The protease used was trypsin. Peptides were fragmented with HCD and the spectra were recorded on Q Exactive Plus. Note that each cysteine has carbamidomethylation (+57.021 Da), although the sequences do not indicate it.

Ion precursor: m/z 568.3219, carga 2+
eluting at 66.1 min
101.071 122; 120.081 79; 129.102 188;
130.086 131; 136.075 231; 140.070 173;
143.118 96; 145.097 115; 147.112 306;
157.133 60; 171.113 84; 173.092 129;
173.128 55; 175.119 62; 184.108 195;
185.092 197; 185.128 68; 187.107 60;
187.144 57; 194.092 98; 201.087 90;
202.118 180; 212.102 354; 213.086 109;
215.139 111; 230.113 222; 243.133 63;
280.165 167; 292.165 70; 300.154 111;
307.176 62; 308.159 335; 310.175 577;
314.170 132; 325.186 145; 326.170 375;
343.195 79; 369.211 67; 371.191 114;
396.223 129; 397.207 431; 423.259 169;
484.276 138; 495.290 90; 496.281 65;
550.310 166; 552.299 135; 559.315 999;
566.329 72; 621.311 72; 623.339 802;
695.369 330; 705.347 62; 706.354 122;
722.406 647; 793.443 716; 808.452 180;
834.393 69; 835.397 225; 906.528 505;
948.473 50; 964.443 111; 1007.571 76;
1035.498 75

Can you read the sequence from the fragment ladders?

For precursor m/z 568.3219 and charge 2+: neutral mass 1134.629 Da.

Reading the y ions from the C-terminus, with water plus a proton (19.018) as the start:
y1 147.112: +128.094 = K
y2 310.175: +163.063 = Y
y3 423.259: +113.084 = L/I
y4 552.299: +129.040 = E
y5 623.339: +71.040 = A
y6 722.406: +99.067 = V
y7 793.443: +71.037 = A
y8 906.528: +113.085 = L/I
y9 1007.571: +101.043 = T
The gap from the last y ion to the whole peptide (MH+) is 128.07, which corresponds to Q

Stepping through the b ions from the N-terminus, beginning from a proton (1.007):
b2 230.113: +229.106 = possibly Q + T (order not shown)
b3 343.195: +113.082 = L/I

Peptide matched to the spectrum: QTLAVAEIYK, computed mass 1134.628 Da. These steps cannot tell L from I.

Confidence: 99%
Ions assigned:
  101.07 a1
  129.10 y1-H2O
  130.09 y1-NH3
  136.08 Y immonium
  143.12 int(AV-CO)
  147.11 y1
  157.13 int(LA-CO)
  171.11 int(AV)
  173.09 int(AE-CO)
  185.13 int(LA)
  187.14 int(TL-CO)
  201.09 int(AE)
  202.12 a2
  212.10 b2-H2O
  213.09 b2-NH3
  215.14 int(TL)
  230.11 b2
  243.13 int(EI)
  292.17 y2-H2O
  300.15 int(VAE)
  310.18 y2
  314.17 int(AEI)
  325.19 b3-H2O
  326.17 b3-NH3
  343.20 b3
  371.19 int(AVAE)
  396.22 b4-H2O
  397.21 b4-NH3
  423.26 y3
  495.29 b5-H2O
  552.30 y4
  559.32 parent-H2O^2
  566.33 b6-H2O
  623.34 y5
  695.37 b7-H2O
  722.41 y6
  793.44 y7
  808.45 b8-H2O
  906.53 y8
  1007.57 y9